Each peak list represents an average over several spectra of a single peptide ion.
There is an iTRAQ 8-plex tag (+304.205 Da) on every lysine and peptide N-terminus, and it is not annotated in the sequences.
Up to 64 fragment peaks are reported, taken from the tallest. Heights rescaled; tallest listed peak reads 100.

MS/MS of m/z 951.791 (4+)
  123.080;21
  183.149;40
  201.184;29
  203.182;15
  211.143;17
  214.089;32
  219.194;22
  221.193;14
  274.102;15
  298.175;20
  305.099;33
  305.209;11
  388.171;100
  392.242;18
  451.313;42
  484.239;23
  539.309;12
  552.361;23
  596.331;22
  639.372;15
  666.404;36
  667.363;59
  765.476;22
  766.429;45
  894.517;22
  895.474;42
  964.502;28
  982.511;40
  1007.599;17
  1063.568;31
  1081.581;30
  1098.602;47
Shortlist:
* SFGAVESVKATSEILSPISGEVIEVNTK (0.99)
Intensity explained: 67%; Backbone bonds with an ion: 14 of 27; Source protein: Glycine cleavage system H protein 3, mitochondrial (GDH3, Q9LQL0); Location: 90-117; Order taken from the database: K9-V22
Peaks accounted for: [(667.363, "b(4)+"), (766.429, "b(5)+"), (895.474, "b(6)+"), (451.313, "y(1)+"), (982.511, "b(7)+"), (183.149, "internal-PI-CO"), (666.404, "y(3)+"), (1063.568, "b(8)-H2O+"), (1081.581, "b(8)+"), (964.502, "b(7)-H2O+"), (484.239, "internal-PISGE"), (552.361, "y(2)+"), (596.331, "b(3)+"), (765.476, "y(4)+"), (894.517, "y(5)+"), (298.175, "internal-LSP"), (392.242, "b(1)+"), (1007.599, "y(6)+"), (211.143, "internal-PI"), (274.102, "internal-SGE"), (639.372, "a(4)+"), (539.309, "b(2)+"), (305.209, "whole tag")]

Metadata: This sample is of Arabidopsis thaliana origin. Peptides were fragmented with HCD.